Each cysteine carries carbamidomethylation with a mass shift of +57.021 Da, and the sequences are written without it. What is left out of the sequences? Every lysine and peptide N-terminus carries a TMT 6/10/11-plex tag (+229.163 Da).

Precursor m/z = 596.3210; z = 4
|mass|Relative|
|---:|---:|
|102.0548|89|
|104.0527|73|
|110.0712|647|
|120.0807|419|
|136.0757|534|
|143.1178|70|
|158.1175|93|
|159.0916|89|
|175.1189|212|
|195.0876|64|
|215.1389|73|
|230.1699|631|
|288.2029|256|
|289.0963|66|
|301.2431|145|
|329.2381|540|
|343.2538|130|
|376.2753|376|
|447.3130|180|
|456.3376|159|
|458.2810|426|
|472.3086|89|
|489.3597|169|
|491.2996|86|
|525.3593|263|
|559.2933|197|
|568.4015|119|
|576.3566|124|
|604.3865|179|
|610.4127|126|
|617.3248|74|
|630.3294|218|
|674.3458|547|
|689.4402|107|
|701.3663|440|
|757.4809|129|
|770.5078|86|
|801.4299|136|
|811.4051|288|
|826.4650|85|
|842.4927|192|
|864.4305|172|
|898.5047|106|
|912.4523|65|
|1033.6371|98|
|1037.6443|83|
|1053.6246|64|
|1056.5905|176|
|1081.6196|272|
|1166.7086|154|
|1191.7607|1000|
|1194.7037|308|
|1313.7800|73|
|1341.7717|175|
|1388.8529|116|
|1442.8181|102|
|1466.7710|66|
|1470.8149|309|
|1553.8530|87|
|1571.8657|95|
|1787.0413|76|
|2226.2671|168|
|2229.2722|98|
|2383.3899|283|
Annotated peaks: 102.0548 imm E, 110.0712 imm H, 120.0807 imm F, 175.1189 y1, 230.1699 cleaved tag, 288.2029 y2, 343.2538 b1, 458.2810 b2, 617.3248 y5, 674.3458 y6, 811.4051 y7, 842.4927 b5, 912.4523 y8, 1053.6246 a8, 1081.6196 b8, 1166.7086 a9, 1194.7037 b9, 1313.7800 a10, 1341.7717 b10, 1442.8181 a11, 1470.8149 b11, 1553.8530 b12-H2O, 1571.8657 b12
Suggested sequence: LDLRDPAALFETHGAEEIR [99%]
Formula: C102[13C]4H169N28[15N]O33; Calculated mass: 2381.2542 Da; Precursor mass error: +0.3 ppm; Cleavages seen: 12 of 18; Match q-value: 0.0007; Species: Homo sapiens; Measured neutral mass: 2381.255 Da; Order not fixed by the main ion series: L3-D5, P6-A8, A15-E17

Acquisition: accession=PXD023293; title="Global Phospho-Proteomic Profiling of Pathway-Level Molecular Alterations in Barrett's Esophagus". Taxon: Homo sapiens. The sample: material: esophageal biopsy; multiplexed: Barrett's esophagus, paired adjacent normal and non-Barrett's control biopsies. The peptides come from proteins digested with trypsin. Data were collected on Q Exactive HF-X. Charge deconvolution was applied to those fragments whose charge was readable.